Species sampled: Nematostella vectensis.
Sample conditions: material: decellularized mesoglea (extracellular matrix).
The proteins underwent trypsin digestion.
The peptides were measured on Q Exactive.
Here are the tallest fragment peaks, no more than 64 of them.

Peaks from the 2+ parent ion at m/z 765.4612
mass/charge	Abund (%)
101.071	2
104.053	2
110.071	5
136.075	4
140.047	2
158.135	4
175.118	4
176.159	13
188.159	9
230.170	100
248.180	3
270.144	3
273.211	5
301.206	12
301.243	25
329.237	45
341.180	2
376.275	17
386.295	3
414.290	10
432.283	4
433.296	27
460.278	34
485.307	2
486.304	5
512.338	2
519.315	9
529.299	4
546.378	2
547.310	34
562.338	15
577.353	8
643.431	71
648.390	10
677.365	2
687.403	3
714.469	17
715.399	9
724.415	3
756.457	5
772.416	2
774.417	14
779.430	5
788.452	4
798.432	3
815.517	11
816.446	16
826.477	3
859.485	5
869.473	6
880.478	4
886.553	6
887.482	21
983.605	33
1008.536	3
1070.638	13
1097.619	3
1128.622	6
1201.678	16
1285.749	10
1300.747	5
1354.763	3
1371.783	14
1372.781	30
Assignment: [+229.1629]-VMSPATAPIGK[+229.1629]
Chance of being right: 0.99
Runners-up: none found
Elemental formula: C63[13C]8H122N14[15N]2O18S; Theoretical neutral mass: 1528.9053 Da; Precursor mass error: +1.7 ppm; Matched intensity: 71%; Cleavages seen: 10 of 10; Protein: Transglutaminase-like domain-containing protein (NEMVEDRAFT_v1g97278, A7RXW8); Residues: 88-98; Protein's organism: Nematostella vectensis; Neutral mass: 1528.908 Da; Residues whose order the peaks leave open: none
Ions assigned: 104.053 Imm-M; 230.170 whole tag; 270.144 int(PAT); 301.243 a1; 329.237 b1; 341.180 int(PATA); 376.275 y1; 432.283 a2; 433.296 y2; 460.278 b2; 519.315 a3; 529.299 b3-H2O; 546.378 y3; 547.310 b3; 643.431 y4; 687.403 a5; 714.469 y5; 715.399 b5; 756.457 prec-H2O++; 788.452 a6; 798.432 b6-H2O; 815.517 y6; 816.446 b6; 859.485 a7; 869.473 b7-H2O; 886.553 y7; 887.482 b7; 983.605 y8; 1070.638 y9; 1097.619 b9; 1201.678 y10